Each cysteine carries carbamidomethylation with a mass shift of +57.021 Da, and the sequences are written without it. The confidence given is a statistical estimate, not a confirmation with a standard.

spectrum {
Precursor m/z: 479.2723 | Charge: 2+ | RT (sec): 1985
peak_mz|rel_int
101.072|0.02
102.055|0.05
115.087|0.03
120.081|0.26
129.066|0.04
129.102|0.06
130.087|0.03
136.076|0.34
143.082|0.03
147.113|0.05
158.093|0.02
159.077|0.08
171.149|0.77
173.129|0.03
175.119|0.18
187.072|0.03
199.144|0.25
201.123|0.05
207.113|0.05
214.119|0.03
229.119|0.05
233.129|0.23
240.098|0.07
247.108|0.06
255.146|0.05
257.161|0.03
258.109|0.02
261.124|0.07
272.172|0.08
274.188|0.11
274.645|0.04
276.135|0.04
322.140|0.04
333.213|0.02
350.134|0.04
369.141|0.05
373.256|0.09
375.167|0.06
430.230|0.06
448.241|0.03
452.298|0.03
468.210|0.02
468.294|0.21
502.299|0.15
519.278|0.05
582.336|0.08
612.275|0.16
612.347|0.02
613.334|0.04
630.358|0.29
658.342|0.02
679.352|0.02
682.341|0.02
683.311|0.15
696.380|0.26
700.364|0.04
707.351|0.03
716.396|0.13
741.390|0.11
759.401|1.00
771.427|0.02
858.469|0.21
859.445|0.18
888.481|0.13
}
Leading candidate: VVQ(deam)QEVVR
Confidence: near certain
Mods: deamidation on Q3
Mass error: +1.0 ppm
Share of listed intensity explained: 50%
Bonds covered: 7 of 7
Protein: Periplakin (PPL, O60437)
Location: 1350-1357
Residues whose order the peaks leave open: none
Matched peaks:
immonium Q 101.07
immonium E 102.06
y1-NH3 158.09
a2 171.15
y1 175.12
b2 199.14
internal VQ(deam)-CO 201.12
internal VQ(deam) 229.12
y2-NH3 257.16
internal Q(deam)Q 258.11
y2 274.19
y3 373.26
y4 502.30
y5-H2O 612.35
y5-NH3 613.33
y5 630.36
y6-H2O 741.39
y6 759.40
y7 858.47

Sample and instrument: Species sampled: Homo sapiens. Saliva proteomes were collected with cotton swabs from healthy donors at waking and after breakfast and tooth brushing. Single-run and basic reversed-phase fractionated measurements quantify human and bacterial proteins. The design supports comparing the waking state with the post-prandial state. Recorded for this sample: material: saliva; clinical group: healthy; fraction: 3. Cleaved with trypsin. Fragmentation method: HCD.